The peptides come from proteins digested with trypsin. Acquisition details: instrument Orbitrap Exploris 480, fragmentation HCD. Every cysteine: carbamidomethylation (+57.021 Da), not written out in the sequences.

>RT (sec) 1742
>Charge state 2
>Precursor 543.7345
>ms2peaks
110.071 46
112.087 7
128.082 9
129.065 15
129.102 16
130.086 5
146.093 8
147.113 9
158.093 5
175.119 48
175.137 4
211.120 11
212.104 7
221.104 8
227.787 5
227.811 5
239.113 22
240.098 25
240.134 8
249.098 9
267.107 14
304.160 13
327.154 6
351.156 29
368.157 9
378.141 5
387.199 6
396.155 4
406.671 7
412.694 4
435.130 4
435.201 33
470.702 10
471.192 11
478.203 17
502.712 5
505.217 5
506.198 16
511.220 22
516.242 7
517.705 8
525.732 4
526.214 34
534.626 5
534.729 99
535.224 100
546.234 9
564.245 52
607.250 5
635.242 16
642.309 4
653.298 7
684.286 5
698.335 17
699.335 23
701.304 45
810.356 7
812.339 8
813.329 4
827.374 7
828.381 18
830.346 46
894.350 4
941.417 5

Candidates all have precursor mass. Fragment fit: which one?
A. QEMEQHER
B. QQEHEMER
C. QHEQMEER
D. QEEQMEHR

Best fit: B
Counting the matched b and y ions gives 3 for A, 7 for B, 3 for C and 1 for D.

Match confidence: near certain, 99%
Assignments:
175.119: y1 +R
304.160: y2 +E
435.201: y3 +M
564.245: y4 +E
701.304: y5 +H
351.156: y5(2+)
830.346: y6 +E
158.093: y1-NH3
546.234: y4-H2O
812.339: y6-H2O
406.671: y6-H2O(2+)
470.702: y7-H2O(2+)
471.192: y7-NH3(2+)
239.113: b2-H2O
240.098: b2-NH3
368.157: b3-H2O
505.217: b4-H2O
506.198: b4-NH3
635.242: b5-NH3
894.350: b7-H2O
534.729: precursor-H2O(2+)
535.224: precursor-NH3(2+)
249.098: EH-H2O internal
267.107: EH internal
378.141: EHE-H2O internal
396.155: EHE internal
110.071: immonium H
112.087: immonium R-NH3